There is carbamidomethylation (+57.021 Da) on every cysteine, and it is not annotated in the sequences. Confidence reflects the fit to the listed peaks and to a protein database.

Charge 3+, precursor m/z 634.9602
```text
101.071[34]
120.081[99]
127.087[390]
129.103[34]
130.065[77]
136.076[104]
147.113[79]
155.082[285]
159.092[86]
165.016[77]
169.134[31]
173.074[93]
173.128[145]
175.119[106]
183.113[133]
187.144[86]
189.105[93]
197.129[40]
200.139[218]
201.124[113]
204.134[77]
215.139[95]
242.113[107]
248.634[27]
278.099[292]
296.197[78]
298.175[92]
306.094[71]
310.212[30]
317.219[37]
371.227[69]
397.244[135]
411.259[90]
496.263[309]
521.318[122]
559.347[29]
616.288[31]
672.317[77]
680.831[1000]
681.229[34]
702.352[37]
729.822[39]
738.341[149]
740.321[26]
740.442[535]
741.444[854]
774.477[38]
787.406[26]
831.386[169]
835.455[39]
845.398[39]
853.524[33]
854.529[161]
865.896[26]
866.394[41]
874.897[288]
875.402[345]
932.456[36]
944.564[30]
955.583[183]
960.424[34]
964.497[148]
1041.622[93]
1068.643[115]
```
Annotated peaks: y1 +R at 175.119 | y4 +PHS at 496.263 | y4²⁺ at 248.634 | y6 +WY at 845.398 | y7 +D at 960.424 | y10²⁺ +PFR at 680.831 | y11²⁺ +D at 738.341 | y12²⁺ +W at 831.386 | y13²⁺ +S at 874.897 | b2 +GP at 155.082 | b3 +S at 242.113 | y10-NH3²⁺ at 672.317 | y11-NH3²⁺ at 729.822 | y13-H2O²⁺ at 865.896 | y13-NH3²⁺ at 866.394 | a2 at 127.087 | imm. F at 120.081 | imm. Y at 136.076 | imm. W at 159.092 | y13²⁺ 13C at 875.402
What it could be:
- GPSWDPFRDWYPHSR, probability 0.99
Modifications: none
Molecular formula: C89H115N25O23
Theoretical neutral mass: 1901.8598 Da
Error: -0.5 ppm
Cleavages seen: 8 of 14
Protein: Heat shock protein beta-1 (HSPB1, P04792)
Location: 13-27
Protein's organism: Homo sapiens
Observed mass: 1901.859 Da

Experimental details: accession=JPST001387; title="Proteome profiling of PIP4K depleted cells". Organism of origin: Homo sapiens. Recorded for this sample: strain: U2OS; material: cells. Peptides were generated by digestion with trypsin. Instrument: Q Exactive.